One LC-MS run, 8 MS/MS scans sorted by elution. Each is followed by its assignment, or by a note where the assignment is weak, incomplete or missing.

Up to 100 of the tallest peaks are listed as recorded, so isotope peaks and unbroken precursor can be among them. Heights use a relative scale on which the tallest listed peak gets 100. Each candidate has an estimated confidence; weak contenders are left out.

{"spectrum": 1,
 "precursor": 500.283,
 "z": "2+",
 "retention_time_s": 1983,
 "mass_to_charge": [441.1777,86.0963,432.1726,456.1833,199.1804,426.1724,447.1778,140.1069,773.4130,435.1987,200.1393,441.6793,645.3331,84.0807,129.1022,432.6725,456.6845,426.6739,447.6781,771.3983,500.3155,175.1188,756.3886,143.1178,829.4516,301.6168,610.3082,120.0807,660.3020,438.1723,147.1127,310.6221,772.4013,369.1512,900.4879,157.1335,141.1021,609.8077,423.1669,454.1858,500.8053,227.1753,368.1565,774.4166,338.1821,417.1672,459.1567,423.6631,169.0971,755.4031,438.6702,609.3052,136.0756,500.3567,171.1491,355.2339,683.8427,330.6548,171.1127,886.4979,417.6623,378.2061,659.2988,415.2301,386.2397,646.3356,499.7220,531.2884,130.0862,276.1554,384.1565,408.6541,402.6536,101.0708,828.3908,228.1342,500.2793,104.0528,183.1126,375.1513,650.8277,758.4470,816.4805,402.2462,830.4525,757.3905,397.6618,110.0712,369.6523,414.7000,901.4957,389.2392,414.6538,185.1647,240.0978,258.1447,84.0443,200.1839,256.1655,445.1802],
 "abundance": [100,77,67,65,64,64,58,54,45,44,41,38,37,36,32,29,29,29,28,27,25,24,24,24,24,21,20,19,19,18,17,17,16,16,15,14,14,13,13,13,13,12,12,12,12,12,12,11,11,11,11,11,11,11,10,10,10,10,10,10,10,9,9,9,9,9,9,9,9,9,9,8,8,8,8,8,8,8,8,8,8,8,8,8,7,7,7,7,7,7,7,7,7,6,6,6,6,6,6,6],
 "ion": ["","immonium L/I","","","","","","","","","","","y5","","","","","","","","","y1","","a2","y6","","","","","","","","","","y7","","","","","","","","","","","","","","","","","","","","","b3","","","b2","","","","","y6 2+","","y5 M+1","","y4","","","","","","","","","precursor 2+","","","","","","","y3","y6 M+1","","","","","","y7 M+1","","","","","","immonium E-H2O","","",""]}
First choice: VAK(prop)NELNR
Match confidence: more likely than not, 75%

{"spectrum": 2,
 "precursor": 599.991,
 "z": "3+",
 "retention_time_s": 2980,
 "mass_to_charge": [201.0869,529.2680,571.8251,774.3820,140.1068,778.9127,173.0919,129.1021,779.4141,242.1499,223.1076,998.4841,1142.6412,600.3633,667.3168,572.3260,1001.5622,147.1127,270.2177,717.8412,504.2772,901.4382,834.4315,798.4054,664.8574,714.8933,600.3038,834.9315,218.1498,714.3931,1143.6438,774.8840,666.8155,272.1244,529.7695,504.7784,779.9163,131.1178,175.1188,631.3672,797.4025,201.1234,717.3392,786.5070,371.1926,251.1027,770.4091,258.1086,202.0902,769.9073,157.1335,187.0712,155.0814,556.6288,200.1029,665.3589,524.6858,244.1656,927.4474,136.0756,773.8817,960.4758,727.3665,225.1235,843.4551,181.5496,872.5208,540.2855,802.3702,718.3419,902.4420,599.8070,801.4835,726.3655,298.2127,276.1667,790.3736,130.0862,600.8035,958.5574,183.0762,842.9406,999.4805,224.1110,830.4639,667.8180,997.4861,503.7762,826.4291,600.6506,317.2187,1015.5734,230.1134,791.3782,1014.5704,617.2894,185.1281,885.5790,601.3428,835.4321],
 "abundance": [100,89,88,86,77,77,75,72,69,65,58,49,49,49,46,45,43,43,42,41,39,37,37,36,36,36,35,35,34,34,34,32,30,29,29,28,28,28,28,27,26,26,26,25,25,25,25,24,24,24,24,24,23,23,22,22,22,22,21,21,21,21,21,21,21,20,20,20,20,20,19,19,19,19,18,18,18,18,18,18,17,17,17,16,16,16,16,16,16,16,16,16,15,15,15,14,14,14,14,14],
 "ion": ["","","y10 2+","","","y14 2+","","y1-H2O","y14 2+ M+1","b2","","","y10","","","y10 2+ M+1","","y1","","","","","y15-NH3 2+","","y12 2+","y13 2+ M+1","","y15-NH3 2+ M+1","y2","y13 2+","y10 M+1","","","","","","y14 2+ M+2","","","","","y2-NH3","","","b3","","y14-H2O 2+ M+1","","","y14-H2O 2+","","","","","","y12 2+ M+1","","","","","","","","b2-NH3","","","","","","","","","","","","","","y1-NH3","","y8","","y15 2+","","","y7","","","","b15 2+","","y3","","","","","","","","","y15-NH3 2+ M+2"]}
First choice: IQEVGEPSKEEK(prop)AVAK
Match confidence: more likely than not, 75%

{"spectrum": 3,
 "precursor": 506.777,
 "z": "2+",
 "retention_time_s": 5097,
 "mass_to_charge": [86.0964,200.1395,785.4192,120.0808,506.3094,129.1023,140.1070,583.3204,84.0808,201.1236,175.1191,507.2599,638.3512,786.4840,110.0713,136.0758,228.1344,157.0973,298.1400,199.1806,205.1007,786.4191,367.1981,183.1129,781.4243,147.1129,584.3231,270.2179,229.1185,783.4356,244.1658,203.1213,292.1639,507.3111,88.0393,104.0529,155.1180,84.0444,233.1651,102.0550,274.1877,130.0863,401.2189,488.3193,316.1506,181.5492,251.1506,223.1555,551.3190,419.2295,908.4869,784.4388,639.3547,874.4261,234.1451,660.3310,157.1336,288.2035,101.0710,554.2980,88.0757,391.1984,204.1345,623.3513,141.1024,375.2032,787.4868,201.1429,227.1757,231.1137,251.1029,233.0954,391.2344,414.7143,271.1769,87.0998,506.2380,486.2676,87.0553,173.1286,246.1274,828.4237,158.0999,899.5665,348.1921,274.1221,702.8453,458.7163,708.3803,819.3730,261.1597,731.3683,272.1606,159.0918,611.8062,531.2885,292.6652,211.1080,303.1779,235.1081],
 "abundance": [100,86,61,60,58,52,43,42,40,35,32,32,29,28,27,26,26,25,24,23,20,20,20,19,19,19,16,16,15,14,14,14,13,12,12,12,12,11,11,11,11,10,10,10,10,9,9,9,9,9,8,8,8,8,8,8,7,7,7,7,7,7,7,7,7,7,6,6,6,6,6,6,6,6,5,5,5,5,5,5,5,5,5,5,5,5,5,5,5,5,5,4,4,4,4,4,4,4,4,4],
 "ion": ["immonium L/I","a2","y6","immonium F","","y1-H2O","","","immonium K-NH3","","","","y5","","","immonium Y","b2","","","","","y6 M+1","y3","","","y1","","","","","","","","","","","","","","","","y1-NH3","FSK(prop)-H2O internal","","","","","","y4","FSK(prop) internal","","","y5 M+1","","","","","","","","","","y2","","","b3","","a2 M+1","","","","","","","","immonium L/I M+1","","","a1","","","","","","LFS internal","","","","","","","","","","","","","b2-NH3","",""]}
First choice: NLFSK(prop)YGK
Match confidence: highly likely, 90%

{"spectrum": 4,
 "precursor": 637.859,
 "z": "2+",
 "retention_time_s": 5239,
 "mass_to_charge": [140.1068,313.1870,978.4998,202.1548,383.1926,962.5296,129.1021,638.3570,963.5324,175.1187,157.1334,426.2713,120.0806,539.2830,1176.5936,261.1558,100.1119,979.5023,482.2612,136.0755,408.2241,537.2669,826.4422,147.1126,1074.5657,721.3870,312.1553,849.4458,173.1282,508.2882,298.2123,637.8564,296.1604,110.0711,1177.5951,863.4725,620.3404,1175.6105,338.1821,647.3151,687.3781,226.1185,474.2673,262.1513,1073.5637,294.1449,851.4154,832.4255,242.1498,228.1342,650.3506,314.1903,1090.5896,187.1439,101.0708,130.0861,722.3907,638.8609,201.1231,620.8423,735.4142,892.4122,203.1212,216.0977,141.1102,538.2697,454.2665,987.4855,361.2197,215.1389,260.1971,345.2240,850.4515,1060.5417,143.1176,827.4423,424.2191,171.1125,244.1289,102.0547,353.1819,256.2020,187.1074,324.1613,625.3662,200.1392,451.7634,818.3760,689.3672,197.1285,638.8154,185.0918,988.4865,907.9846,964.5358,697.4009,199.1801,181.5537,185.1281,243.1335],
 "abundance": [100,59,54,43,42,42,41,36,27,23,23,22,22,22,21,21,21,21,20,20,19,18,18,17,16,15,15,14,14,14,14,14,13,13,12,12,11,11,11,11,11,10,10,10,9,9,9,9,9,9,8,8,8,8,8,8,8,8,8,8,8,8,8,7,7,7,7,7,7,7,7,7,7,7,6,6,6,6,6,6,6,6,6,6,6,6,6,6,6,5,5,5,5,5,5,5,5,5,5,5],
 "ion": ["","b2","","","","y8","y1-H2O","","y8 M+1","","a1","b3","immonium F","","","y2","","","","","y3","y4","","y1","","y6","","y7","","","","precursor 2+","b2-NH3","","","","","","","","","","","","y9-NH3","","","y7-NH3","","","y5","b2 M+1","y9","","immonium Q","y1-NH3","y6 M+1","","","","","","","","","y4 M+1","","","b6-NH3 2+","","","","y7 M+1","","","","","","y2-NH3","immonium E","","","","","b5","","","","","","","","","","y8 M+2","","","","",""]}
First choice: K(prop)QLQAIEFNK
Match confidence: highly likely, 90%

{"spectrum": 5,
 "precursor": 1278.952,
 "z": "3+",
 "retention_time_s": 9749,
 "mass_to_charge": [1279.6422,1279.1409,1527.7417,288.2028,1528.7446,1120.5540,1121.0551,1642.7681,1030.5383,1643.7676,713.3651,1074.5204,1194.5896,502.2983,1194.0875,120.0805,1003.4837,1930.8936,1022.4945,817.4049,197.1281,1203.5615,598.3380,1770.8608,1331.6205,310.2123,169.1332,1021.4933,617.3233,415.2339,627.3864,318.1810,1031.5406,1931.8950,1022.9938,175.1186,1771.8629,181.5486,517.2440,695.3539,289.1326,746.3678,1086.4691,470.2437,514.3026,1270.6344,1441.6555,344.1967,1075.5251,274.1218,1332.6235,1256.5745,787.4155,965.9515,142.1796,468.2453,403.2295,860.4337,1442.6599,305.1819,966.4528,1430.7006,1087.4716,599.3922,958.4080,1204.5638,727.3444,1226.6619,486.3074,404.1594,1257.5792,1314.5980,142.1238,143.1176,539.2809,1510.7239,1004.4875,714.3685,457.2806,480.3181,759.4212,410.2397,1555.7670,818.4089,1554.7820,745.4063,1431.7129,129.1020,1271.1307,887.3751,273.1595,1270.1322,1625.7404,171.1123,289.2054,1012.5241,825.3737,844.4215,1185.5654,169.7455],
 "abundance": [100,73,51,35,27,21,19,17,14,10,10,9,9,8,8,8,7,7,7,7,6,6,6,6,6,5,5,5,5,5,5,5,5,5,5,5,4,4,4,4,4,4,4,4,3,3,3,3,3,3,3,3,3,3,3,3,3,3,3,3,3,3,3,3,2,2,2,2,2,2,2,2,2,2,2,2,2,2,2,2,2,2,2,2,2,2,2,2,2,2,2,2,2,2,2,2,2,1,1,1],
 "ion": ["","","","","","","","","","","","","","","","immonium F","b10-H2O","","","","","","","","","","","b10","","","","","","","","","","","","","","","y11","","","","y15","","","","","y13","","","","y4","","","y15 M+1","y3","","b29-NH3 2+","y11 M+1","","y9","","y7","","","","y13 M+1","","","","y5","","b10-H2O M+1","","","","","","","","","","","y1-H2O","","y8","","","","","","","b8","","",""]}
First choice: ISSDLDGHPVPK(cam)QAFTDVATGSLGQGLGAAC(cam)GMAYTGK
Match confidence: less likely, 30%

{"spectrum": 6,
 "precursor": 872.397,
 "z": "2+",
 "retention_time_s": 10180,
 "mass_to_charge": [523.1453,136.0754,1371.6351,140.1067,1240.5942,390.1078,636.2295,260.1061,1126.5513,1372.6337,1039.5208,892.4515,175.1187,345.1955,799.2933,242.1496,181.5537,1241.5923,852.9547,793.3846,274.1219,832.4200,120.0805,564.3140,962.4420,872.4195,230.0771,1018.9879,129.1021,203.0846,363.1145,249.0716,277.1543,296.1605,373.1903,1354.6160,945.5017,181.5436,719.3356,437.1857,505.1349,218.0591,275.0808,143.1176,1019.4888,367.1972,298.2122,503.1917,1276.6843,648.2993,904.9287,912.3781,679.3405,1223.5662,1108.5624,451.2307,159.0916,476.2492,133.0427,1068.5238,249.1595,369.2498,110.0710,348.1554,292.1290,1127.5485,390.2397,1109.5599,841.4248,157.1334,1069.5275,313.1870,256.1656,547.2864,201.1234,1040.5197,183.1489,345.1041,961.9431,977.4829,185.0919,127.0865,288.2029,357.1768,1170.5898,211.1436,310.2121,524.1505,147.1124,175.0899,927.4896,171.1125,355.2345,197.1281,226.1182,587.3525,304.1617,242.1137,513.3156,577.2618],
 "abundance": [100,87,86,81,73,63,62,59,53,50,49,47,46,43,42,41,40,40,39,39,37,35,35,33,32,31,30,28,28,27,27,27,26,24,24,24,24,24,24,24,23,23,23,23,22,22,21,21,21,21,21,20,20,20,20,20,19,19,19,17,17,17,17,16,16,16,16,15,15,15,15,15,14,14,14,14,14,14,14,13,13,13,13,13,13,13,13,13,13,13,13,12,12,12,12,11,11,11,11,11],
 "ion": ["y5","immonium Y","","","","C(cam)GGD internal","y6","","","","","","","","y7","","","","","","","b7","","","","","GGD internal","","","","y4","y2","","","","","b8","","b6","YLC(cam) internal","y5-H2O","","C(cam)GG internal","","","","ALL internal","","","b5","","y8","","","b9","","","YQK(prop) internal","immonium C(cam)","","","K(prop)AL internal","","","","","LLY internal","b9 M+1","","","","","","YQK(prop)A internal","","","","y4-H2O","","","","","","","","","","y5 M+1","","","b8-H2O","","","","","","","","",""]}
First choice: GDYQK(prop)ALLYLC(cam)GGDD
Match confidence: highly likely, 90%

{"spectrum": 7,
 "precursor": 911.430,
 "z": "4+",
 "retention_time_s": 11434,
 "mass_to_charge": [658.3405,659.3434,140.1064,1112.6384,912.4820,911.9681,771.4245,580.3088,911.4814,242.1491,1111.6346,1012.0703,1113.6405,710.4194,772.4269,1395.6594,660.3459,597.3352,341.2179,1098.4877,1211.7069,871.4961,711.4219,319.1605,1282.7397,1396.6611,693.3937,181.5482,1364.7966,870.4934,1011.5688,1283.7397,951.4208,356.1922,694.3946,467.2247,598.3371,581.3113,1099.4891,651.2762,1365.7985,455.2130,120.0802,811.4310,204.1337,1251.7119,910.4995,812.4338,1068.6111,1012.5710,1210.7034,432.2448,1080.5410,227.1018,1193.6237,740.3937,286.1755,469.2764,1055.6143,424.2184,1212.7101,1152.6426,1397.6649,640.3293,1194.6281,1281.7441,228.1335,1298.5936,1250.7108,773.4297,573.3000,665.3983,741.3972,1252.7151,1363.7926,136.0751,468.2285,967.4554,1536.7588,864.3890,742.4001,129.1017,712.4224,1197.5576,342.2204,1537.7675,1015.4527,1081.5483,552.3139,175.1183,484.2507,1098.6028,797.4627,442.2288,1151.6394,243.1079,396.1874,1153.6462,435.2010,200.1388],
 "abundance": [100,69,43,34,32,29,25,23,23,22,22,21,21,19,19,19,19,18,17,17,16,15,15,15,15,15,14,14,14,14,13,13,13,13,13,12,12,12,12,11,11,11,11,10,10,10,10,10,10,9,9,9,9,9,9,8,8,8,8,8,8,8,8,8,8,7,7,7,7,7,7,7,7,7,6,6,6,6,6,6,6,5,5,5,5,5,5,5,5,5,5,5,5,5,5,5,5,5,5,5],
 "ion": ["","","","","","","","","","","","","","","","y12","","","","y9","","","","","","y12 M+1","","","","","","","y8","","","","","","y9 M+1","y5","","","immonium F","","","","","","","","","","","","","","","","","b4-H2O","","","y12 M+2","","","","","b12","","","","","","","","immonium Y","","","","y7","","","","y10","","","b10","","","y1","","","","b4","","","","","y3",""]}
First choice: EGAK(prop)LEC(cam)GGGPWGNK(prop)GYFVQPTVFSNVTDEMR
Match confidence: less likely, 35%

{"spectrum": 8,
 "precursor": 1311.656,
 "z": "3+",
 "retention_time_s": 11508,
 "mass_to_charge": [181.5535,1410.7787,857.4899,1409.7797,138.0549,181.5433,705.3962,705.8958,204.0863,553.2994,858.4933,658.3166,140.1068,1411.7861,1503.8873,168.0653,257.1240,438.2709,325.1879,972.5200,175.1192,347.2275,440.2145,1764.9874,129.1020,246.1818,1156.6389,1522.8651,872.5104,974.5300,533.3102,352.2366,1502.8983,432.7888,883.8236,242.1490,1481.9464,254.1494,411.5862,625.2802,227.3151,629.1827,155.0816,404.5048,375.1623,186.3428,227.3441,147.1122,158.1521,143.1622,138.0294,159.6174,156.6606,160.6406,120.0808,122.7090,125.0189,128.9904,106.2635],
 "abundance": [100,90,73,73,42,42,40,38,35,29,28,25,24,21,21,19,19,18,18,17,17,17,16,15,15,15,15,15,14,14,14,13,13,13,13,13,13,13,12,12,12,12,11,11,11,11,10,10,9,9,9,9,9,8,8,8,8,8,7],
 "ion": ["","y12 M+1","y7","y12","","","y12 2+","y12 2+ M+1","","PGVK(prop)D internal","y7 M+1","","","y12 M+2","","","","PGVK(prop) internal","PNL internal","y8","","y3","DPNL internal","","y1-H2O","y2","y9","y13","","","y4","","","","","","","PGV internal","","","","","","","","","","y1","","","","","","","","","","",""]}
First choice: SSVGETVYGGSDELSDDITQQQLLPGVK(prop)DPNLWTVK at M+1
Match confidence: about even, 40%

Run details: The study's record names Escherichia coli and Homo sapiens. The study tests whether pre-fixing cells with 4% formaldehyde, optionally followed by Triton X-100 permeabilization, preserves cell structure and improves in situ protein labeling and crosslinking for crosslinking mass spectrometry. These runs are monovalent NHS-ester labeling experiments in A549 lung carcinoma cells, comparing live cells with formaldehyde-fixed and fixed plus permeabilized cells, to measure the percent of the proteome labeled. Recorded for this sample: strain: A549; material: cells; treatment: 4% formaldehyde fixation; dose: 1 mM labeling reagent; time: 30 min labeling; medium: Ham's F-12K with 10% FBS. The proteins had been digested by trypsin. Acquisition: HCD on Orbitrap Eclipse.